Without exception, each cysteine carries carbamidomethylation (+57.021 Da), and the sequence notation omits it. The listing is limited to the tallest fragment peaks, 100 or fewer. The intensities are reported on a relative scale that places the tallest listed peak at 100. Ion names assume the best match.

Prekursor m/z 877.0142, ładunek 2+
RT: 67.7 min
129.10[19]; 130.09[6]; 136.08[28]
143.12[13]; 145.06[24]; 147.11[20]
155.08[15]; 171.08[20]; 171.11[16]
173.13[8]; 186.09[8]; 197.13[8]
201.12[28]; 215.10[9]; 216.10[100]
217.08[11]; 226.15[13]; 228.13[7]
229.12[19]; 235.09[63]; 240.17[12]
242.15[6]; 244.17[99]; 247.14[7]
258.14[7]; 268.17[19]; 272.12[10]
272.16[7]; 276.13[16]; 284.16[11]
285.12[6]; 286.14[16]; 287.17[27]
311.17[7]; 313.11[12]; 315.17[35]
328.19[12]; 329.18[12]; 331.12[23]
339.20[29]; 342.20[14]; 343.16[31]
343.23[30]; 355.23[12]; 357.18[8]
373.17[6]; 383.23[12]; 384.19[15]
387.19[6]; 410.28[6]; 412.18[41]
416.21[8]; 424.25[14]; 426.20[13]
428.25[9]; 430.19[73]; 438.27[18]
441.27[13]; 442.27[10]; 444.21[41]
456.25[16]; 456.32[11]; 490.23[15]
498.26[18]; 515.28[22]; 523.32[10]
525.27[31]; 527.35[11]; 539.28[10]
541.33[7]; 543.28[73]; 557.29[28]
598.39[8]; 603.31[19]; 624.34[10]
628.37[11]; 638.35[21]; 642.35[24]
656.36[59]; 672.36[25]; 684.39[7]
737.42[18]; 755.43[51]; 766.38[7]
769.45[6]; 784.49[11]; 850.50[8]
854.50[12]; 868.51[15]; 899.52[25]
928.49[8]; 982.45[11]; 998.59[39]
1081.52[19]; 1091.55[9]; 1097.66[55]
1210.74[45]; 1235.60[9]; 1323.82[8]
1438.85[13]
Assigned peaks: 147.11 y1 | 244.17 y2 | 343.23 y3 | 456.32 y4 | 527.35 y5 | 598.39 y6 | 784.49 y8 | 899.52 y9 | 998.59 y10 | 1097.66 y11 | 1210.74 y12 | 1323.82 y13 | 1438.85 y14 | 145.06 b2 | 216.10 b3 | 315.17 b4 | 430.19 b5 | 543.28 b6 | 656.36 b7 | 755.43 b8 | 854.50 b9 | 129.10 y1-H2O | 130.09 y1-NH3 | 226.15 y2-H2O | 412.18 b5-H2O | 525.27 b6-H2O | 638.35 b7-H2O | 737.42 b8-H2O | 287.17 a4 | 515.28 a6 | 628.37 a7 | 143.12 int. AV-CO | 171.11 int. AV | 197.13 int. VP | 201.12 int. DI-CO | 215.10 int. VD | 228.13 int. GAV | 229.12 int. DI | 242.15 int. VAA | 258.14 int. SVA | 286.14 int. AVD | 328.19 int. VDI | 329.18 int. SVAA | 342.20 int. DII | 343.16 int. GAVD | 355.23 int. VAAL | 373.17 int. DSVA | 441.27 int. VDII
Match: SGAVDIIVVDSVAALVPK, probability 0.99
Modified residues: none
Formula: C79H137N19O25
Calculated mass: 1752.0033 Da
Error: +6.0 ppm
Backbone bonds with an ion: 15 of 17
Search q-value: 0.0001
Species: Tepidimicrobium xylanilyticum
Residues whose order the peaks leave open: S1-G2, S11-V12

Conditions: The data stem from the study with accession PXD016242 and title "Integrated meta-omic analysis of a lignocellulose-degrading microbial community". Experimental condition: organism: SEM1b microbial consortium (Ruminiclostridium thermocellum, Coprothermobacter proteolyticus, Methanothermobacter thermautotrophicus and others); material: cells from culture; medium: spruce cellulose medium; time: 23 h. Peptides were generated by digestion with trypsin. Fragmentation was carried out by HCD, with Q Exactive as the instrument.